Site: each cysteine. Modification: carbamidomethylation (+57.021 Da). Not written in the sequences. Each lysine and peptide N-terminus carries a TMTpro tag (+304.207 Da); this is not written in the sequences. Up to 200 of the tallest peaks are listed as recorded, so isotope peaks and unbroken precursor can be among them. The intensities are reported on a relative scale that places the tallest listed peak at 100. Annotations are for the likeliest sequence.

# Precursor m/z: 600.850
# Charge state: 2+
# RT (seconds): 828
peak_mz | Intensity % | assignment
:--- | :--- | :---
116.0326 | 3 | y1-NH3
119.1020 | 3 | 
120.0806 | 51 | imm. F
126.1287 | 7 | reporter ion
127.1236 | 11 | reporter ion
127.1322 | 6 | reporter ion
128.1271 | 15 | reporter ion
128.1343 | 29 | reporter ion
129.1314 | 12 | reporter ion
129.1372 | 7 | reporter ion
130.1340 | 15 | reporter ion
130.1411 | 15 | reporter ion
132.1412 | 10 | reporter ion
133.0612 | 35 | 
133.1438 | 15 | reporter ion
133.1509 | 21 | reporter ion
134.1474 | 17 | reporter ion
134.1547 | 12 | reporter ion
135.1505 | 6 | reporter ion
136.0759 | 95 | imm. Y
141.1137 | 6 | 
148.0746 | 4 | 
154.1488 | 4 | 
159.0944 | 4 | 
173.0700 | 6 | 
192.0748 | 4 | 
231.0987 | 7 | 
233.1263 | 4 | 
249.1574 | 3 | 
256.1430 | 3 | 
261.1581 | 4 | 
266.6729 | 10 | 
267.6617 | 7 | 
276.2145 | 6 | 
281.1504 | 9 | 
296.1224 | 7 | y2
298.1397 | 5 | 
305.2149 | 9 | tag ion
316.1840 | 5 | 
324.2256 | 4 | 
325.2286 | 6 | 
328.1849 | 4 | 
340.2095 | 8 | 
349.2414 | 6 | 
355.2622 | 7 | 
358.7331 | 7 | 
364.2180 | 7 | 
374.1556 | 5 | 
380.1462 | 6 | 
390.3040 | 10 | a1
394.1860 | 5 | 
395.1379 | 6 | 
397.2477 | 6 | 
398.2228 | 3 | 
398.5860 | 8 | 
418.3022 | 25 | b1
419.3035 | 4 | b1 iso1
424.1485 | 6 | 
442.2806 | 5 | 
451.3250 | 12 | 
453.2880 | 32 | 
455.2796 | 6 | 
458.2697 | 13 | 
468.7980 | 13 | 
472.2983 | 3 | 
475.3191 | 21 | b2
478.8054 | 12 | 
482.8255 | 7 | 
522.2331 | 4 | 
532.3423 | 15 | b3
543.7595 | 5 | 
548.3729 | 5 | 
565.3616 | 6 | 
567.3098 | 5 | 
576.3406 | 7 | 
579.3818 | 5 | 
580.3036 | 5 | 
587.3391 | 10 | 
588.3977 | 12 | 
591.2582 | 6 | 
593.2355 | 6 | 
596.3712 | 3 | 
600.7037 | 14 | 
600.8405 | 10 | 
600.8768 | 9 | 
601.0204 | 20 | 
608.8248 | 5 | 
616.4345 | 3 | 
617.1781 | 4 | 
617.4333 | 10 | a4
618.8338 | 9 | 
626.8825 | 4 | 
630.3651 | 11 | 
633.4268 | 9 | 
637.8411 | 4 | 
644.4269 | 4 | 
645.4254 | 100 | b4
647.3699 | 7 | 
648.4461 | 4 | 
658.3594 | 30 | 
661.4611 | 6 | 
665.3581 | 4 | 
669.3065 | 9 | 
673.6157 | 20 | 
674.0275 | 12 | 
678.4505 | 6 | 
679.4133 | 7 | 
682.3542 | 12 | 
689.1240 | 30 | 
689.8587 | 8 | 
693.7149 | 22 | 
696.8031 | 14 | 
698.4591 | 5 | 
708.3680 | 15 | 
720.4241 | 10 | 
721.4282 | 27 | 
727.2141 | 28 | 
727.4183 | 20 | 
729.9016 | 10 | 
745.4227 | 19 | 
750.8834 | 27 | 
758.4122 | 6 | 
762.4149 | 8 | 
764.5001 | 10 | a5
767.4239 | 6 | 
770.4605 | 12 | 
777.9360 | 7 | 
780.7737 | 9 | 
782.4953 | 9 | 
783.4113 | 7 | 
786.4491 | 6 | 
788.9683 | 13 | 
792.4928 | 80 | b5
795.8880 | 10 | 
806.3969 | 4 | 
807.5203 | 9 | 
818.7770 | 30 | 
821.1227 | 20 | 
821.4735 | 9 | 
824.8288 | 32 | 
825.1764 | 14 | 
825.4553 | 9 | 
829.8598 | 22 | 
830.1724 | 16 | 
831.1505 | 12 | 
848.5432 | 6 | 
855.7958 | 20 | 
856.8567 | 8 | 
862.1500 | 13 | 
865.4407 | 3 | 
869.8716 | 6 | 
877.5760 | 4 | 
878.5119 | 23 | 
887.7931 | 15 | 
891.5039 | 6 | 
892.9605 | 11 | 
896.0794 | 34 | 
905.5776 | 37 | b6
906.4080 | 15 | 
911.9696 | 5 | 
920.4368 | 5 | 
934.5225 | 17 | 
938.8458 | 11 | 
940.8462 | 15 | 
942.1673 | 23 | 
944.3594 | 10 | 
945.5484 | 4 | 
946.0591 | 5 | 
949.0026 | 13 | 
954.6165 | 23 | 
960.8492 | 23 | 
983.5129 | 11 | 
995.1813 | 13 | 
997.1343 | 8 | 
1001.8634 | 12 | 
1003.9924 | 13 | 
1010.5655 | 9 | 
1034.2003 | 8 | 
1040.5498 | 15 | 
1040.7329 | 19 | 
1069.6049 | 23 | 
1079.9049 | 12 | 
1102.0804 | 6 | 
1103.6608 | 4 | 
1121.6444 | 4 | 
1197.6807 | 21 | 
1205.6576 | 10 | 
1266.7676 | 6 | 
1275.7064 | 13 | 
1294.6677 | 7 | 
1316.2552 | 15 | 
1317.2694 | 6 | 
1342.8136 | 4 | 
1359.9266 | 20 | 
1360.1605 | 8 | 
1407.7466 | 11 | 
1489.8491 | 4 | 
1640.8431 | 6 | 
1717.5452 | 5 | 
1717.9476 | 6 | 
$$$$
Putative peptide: IGGLFIYN
Estimated probability: 98%
Mods: only the fixed ones; Calculated monoisotopic mass: 1199.6875 Da; Bonds covered: 6 of 7; Precursor neutral mass: 1199.685 Da; Cleavage: one end was not made by the enzyme; Stretches of unproven order: Y7-N8

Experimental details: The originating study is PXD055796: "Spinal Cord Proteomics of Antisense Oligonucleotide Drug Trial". The sample material stems from Homo sapiens. The sample: run type: fraction series; material: spinal cord tissue; extract: high-pH reversed-phase peptide fraction; fraction: 24. Digestion enzyme: trypsin. Run on Orbitrap Astral, fragmented with HCD.